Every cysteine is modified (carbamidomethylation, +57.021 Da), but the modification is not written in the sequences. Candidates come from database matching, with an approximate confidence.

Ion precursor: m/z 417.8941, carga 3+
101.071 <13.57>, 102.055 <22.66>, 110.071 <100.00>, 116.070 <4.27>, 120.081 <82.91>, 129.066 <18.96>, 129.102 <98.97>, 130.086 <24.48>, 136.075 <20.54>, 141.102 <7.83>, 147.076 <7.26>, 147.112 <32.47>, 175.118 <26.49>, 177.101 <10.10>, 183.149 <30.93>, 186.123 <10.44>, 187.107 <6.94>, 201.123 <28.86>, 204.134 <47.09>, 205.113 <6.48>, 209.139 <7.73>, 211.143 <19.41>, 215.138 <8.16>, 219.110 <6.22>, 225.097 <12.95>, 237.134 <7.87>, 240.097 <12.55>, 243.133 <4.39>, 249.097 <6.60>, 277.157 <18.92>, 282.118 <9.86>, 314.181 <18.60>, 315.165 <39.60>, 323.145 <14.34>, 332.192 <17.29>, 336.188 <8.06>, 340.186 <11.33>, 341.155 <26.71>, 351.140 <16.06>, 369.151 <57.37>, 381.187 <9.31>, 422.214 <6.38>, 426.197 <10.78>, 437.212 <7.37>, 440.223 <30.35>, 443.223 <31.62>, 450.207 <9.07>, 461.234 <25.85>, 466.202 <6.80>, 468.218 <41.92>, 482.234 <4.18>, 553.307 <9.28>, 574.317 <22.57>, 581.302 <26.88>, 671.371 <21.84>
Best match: SGSHVLPLEQGK, probability 99%
Modifications: none; Molecular formula: C54H90N16O18; Monoisotopic mass: 1250.6619 Da; Precursor mass error: -1.1 ppm; Intensity explained: 74%; Cleavages seen: 8 of 11; Observed mass: 1250.660 Da; Peptide ends: one end was not made by the enzyme; Order not shown by the fragments: S1-H4
Assigned peaks: y1 (147.112); y2 (204.134); y3 (332.192); y4 (461.234); y5 (574.317); y6 (671.371); y6^2+ (336.188); b4 (369.151); b5 (468.218); b6 (581.302); y1-H2O (129.102); y1-NH3 (130.086); y2-H2O (186.123); y2-NH3 (187.107); y3-H2O (314.181); y3-NH3 (315.165); y4-H2O (443.223); b4-H2O (351.140); b5-H2O (450.207); a4 (341.155); a5 (440.223); a6 (553.307); int(LP-CO) (183.149); int(HV-CO) (209.139); int(LP) (211.143); int(LE-CO) (215.138); int(SH) (225.097); int(HV) (237.134); int(LE) (243.133); int(GSH) (282.118); int(PLE) (340.186); int(GSHV) (381.187); immonium Q (101.071); immonium E (102.055); immonium H (110.071)

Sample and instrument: This one is from Rattus norvegicus. The sample: method: nanoLC-MS/MS, data-dependent acquisition, label-free. The peptides result from digestion with trypsin.